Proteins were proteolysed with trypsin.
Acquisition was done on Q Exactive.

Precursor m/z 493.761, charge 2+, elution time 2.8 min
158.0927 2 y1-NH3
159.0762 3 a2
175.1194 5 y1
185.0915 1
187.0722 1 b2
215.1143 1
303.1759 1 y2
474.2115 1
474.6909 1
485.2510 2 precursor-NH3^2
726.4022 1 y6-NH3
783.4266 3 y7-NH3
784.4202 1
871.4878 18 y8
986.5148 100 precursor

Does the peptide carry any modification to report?
None.

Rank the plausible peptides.
DAGGRQVQR
Reliability: confident

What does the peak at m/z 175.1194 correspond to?
That peak, m/z 175.1194, is y1: the last residue (R), charge 1+.

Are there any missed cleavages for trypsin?
Yes, 1: after R5.